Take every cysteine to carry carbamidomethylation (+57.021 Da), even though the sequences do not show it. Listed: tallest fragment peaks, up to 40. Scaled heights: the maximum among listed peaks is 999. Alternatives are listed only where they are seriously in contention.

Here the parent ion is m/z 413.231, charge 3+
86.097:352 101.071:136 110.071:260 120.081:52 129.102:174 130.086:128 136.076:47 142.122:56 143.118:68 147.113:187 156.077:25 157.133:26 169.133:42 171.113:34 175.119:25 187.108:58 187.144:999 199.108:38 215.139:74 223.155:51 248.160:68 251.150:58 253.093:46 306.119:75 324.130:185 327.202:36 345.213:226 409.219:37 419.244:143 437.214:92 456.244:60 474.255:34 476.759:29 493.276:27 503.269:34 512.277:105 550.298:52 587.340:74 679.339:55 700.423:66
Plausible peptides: {"TIADHLIEPTK": 0.99}
Modifications: none
Formula: C55H92N14O18
Calculated mass: 1236.6714 Da
Explained intensity: 83%
Cleavages seen: 9 of 10
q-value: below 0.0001
Organism: Aliivibrio salmonicida
Order taken from the database: T1-I2
Fragment assignments: 86.097 is imm L/I, 110.071 is imm H, 129.102 is y1-H2O+, 130.086 is y1-NH3+, 147.113 is y1+, 171.113 is internal-PT-CO, 187.144 is a2+, 199.108 is internal-PT, 215.139 is b2+, 223.155 is internal-HL-CO, 248.160 is y2+, 251.150 is internal-HL, 253.093 is internal-DH, 324.130 is internal-ADH, 327.202 is y3-H2O+, 345.213 is y3+, 419.244 is y7++, 437.214 is internal-IADH, 456.244 is y4-H2O+, 474.255 is y4+, 476.759 is y8++, 493.276 is internal-HLIE, 503.269 is y9-H2O++, 512.277 is y9++, 587.340 is y5+, 700.423 is y6+

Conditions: Taxonomy: Aliivibrio salmonicida LFI1238. The sample: strain: LFI1238; medium: minimal medium with 1% beta-chitin as sole carbon source; time: mid-exponential phase. Proteolysis was carried out with trypsin. Data were collected with HCD fragmentation on Q Exactive.